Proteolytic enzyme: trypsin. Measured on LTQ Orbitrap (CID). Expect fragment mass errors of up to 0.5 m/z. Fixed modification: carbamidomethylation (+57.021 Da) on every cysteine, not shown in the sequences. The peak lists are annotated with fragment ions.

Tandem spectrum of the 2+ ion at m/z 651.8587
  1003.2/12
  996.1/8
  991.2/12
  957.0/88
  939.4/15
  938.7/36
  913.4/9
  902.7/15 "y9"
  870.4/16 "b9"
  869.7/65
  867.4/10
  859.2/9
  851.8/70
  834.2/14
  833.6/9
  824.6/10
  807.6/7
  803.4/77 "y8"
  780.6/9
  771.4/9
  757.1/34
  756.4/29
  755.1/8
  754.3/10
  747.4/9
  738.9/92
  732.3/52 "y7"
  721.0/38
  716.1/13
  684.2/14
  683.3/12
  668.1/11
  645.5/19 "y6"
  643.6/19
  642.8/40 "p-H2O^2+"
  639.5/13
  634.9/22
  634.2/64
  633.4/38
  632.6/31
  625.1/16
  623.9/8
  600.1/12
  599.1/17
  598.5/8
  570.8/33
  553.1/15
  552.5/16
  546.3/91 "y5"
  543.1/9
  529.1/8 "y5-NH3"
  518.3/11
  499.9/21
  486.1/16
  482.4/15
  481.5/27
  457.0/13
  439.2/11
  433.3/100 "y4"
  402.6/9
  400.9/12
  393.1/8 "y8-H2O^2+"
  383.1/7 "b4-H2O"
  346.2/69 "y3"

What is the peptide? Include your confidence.
  ADLTVASVLSGNR, 99%

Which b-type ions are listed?
b9.